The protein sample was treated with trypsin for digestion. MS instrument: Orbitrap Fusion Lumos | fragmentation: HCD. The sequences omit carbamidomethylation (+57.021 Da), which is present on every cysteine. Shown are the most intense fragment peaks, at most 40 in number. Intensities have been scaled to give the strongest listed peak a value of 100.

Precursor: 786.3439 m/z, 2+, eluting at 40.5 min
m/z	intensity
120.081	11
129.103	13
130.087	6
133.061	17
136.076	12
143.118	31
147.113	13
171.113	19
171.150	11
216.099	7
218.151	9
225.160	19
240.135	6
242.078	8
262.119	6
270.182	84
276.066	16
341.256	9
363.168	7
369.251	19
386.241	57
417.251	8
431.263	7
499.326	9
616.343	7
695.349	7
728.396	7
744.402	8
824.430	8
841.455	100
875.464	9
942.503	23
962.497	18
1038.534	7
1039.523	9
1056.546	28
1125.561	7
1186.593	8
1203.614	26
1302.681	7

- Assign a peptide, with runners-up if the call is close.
  DCGNYSFNDLPAAK (prob. 0.99)

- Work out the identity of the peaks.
  120.081 imm. F, 129.103 y1-H2O, 130.087 y1-NH3, 136.076 imm. Y, 147.113 y1, 218.151 y2, 240.135 PAA internal, 276.066 b2, 386.241 y4, 499.326 y5, 728.396 y7, 875.464 y8, 962.497 y9, 1125.561 y10
Probably mixed in: GIVVFNTPGANANAVK [z=2] - 171.113 b2, 270.182 b3, 369.251 b4, 431.263 y4, 616.343 y6, 744.402 y8, 841.455 y9, 942.503 y10, 1056.546 y11, 1203.614 y12, 1302.681 y13